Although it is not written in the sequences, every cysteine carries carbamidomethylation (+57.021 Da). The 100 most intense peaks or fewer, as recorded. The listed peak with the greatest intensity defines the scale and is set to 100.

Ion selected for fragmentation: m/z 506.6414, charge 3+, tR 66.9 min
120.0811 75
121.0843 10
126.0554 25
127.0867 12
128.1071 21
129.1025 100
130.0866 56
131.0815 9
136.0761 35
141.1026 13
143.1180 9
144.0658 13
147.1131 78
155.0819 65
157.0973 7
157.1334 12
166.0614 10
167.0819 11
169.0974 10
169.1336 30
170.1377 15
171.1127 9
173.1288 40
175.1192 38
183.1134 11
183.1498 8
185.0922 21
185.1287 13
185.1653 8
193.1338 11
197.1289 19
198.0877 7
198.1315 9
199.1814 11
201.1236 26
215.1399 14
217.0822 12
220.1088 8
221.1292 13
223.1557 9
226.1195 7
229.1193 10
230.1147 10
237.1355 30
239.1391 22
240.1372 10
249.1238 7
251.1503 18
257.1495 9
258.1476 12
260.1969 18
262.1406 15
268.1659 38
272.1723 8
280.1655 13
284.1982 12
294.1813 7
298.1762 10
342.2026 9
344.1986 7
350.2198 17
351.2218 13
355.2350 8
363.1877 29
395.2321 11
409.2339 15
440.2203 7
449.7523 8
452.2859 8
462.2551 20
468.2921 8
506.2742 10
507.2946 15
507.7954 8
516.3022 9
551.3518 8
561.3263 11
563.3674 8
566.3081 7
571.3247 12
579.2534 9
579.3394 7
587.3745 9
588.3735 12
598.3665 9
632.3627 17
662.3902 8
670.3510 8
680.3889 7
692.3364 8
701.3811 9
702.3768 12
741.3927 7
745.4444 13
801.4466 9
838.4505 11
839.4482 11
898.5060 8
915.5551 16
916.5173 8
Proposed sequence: PPSIIATHLTQVIK - 0.99
PTMs: none | Molecular formula: C70H120N18O19 | Theoretical neutral mass: 1516.8977 Da | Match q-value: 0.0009 | Protein match: Flagellar biosynthesis protein FlhA (flhA, Q73RN3) | Protein positions: 481-494 | Cleavage: one end was not made by the enzyme
Peak assignments:
147.11 y1
260.20 y2
588.37 y5
662.39 y12 2+
395.23 b4
579.34 b6
680.39 b7
409.23 b8 2+
516.30 b10 2+
129.10 y1-H2O
130.09 y1-NH3
571.32 b11-H2O 2+

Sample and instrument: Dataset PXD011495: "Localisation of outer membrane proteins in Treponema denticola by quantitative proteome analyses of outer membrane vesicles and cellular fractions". Organism(s): Treponema denticola ATCC 35405. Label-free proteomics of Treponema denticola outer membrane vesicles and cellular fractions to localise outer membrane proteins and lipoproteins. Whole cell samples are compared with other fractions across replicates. Recorded for this sample: strain: ATCC 35405. The protease here was trypsin. The instrument was Q Exactive, and the fragmentation method was HCD.